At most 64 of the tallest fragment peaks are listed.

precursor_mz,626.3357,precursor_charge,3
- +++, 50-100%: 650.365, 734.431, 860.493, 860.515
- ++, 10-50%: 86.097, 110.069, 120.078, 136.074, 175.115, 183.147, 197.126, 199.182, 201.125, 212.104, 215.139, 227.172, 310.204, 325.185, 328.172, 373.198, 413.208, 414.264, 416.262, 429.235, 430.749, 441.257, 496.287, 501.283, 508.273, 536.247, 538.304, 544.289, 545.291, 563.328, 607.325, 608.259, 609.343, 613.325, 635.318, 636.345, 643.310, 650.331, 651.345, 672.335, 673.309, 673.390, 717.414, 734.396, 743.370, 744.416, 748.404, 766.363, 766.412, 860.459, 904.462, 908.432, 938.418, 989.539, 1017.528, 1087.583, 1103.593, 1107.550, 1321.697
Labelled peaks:
- y7, 860.493
- y5, 650.365
- immonium L/I, 86.097
- y4, 563.328
- y3, 416.262
- immonium F, 120.078
- int(PIAFNE), 672.335
- y7^2, 430.749
- y8, 989.539
- y11, 1321.697
- y9, 1103.593
- b2, 215.139
- y13^2, 766.412
- b2-18, 197.126
- b3-18, 328.172
- b5-18, 538.304
- b6-18, 609.343
First choice: ITMPIAFNEPLSFLQR [99%]
Chemical formula: C87H137N21O23S
Monoisotopic mass: 1875.9917 Da
Explained intensity: 35%
Bonds covered: 9 of 15
From protein: Oxysterol-binding protein-related protein 2 (OSBPL2, Q9H1P3)
Position in protein: 91-106
Organism: Homo sapiens
Measured neutral mass: 1875.985 Da

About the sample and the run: The sample is from Homo sapiens. Tryptic peptides from 4 µg cell lysate, injected onto 2 m monolithic silica C18 capillary column (100 µm i.d.), 8 h gradient at 500 nL/min, TripleTOF 5600. The peptides result from digestion with trypsin. Mass spectrometer: TripleTOF 5600.